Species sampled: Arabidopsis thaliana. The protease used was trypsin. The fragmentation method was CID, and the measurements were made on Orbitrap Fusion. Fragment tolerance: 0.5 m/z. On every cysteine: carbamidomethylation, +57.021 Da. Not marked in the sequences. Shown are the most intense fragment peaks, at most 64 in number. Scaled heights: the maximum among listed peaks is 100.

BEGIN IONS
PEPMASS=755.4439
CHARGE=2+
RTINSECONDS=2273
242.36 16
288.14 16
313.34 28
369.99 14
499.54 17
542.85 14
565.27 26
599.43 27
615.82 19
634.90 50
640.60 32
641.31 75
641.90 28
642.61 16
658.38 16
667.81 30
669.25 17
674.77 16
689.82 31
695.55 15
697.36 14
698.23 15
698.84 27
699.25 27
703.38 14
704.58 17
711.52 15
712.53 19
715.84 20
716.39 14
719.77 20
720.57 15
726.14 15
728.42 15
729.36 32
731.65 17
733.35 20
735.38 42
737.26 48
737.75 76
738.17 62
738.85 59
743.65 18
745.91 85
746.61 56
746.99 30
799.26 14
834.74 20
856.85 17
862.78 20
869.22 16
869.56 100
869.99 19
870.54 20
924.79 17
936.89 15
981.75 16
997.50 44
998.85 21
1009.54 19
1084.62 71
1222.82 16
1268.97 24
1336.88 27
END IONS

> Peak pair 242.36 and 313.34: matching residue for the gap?
The match is alanine (A): gap 70.98, residue mass 71.04.

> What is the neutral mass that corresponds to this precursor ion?
With 1.00728 as the proton mass, (m/z − 1.00728) × 2 = 1508.873 Da.

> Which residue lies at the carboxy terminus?
R, arginine.

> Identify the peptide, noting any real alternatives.
LQALSKNPQLELR
Estimated confidence: near certain
Other candidates: n/a

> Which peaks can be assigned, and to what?
869.56  y7
641.31  b6
1084.62  y9
746.61  precursor-18^2
634.90  y11^2
997.50  y8
313.34  b3
699.25  y12^2
599.43  y10^2
1268.97  y11
499.54  y8^2
1222.82  b11
658.38  y5
242.36  b2
288.14  y2
542.85  y9^2